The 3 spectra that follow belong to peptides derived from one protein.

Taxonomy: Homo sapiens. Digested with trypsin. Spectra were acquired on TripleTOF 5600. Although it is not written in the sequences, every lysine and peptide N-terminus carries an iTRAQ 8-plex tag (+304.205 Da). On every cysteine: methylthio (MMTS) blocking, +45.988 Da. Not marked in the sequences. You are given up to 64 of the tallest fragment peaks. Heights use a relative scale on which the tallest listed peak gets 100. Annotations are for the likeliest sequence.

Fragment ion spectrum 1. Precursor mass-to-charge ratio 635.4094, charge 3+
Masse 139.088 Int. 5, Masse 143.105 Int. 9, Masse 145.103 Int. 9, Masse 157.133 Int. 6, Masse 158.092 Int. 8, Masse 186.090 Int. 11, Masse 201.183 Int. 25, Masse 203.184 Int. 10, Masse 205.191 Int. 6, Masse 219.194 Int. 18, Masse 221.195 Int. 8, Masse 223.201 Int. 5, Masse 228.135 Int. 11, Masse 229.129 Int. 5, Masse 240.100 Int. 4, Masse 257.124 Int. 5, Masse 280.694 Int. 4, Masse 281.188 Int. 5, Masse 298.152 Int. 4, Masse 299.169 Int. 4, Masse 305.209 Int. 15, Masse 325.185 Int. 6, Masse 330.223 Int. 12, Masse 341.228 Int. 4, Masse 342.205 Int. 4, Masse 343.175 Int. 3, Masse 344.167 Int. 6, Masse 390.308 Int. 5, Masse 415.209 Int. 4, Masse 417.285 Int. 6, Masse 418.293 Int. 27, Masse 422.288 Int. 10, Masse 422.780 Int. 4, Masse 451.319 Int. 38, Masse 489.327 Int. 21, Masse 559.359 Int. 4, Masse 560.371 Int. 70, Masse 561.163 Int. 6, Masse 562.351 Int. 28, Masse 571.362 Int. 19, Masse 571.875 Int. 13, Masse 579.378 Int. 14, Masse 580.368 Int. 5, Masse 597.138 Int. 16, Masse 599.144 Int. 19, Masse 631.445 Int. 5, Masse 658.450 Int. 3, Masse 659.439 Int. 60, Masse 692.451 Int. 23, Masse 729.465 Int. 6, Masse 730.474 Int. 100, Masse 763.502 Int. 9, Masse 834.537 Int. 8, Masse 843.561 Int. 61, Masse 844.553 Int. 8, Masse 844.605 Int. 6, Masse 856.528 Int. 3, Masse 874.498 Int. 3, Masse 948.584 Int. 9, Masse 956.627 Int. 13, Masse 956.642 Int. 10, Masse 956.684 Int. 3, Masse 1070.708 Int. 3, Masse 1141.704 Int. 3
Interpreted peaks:
- 451.319: y1
- 579.378: y2
- 692.451: y3
- 763.502: y4
- 834.537: y5
- 948.584: y6
- 418.293: b1
- 489.327: b2
- 560.371: b3
- 659.439: b4
- 730.474: b5
- 843.561: b6
- 956.642: b7
- 1070.708: b8
- 1141.704: b9
- 562.351: y2-NH3
- 390.308: a1
- 631.445: a4
- 228.135: internal IN
- 257.124: internal NAA
- 299.169: internal INA
Rank 1: LAAVALINAAIQK (0.99)

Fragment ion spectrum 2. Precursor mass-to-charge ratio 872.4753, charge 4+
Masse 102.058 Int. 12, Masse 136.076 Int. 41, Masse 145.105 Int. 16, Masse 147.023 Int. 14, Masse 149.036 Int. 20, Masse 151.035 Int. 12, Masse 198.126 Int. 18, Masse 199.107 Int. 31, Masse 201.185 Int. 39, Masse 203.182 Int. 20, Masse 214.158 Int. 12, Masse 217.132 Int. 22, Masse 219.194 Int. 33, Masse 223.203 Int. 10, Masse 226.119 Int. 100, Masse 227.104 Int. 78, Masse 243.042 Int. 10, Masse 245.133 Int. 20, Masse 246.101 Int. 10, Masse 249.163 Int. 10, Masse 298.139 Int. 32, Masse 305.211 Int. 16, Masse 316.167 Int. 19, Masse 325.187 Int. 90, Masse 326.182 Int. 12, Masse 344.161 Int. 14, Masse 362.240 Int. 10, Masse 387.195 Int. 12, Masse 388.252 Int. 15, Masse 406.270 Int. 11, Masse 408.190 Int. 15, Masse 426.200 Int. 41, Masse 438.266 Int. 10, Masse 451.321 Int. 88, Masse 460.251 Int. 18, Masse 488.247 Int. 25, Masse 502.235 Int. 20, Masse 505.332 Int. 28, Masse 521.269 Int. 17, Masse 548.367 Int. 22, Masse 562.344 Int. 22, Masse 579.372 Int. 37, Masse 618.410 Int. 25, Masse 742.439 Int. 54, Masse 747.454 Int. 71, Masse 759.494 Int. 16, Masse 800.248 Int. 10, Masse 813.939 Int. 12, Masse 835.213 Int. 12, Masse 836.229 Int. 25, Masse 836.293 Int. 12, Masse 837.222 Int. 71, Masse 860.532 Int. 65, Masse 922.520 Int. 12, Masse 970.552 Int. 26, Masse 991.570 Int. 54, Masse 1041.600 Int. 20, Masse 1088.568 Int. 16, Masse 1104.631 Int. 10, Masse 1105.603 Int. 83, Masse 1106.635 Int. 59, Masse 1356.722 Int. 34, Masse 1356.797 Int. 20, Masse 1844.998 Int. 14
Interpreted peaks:
- 451.321: y1
- 579.372: y2
- 742.439: y3
- 970.552: y5
- 1041.600: y6
- 1356.722: y9
- 505.332: b2
- 618.410: b3
- 747.454: b4
- 860.532: b5
- 991.570: b6
- 1105.603: b7
- 562.344: y2-NH3
- 298.139: internal PEA
- 316.167: internal PFA
- 325.187: internal PQV
- 408.190: internal YPF
- 426.200: internal PEAQ
- 438.266: internal LPQV
- 488.247: internal PQVY
- 136.076: imm(Y)
- 305.211: intact tag
Rank 1: TVLELMNPEAQLPQVYPFAADLYQK (0.99)

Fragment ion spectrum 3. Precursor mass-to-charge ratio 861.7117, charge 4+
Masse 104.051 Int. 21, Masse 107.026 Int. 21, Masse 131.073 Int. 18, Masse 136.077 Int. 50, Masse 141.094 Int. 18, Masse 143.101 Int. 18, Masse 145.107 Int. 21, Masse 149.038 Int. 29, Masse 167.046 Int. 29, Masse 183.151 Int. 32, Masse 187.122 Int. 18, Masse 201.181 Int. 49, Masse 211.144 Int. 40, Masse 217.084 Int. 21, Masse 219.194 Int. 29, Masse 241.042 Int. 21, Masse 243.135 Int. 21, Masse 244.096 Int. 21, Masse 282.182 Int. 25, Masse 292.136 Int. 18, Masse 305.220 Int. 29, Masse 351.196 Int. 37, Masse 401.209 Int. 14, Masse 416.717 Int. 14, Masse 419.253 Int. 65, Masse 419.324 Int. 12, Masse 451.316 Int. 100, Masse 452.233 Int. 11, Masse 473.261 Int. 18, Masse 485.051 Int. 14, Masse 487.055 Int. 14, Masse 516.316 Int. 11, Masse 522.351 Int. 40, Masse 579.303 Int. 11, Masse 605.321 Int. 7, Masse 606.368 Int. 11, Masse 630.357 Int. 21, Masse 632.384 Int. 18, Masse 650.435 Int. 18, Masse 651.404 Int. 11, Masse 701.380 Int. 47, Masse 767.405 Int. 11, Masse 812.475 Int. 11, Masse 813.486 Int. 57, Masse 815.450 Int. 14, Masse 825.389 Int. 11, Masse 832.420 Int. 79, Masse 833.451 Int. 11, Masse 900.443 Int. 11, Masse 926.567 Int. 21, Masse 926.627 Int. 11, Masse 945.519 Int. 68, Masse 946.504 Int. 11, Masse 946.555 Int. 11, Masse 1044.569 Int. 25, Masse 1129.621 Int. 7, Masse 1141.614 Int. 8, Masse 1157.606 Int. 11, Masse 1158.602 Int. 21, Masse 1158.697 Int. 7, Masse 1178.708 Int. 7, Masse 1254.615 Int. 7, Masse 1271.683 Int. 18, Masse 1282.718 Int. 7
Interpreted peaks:
- 451.316: y1
- 522.351: y2
- 813.486: y4
- 926.567: y5
- 1282.718: y8
- 419.253: b1
- 516.316: b2
- 630.357: b3
- 701.380: b4
- 832.420: b5
- 945.519: b6
- 1044.569: b7
- 1158.602: b8
- 1271.683: b9
- 1141.614: b8-NH3
- 211.144: internal PL
- 104.051: imm(M)
- 136.077: imm(Y)
Rank 1: NPNAMLVNLEEPLASTYQDILYQAK (0.99)

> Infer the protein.
Ras GTPase-activating-like protein IQGAP1 (IQGAP1, P46940).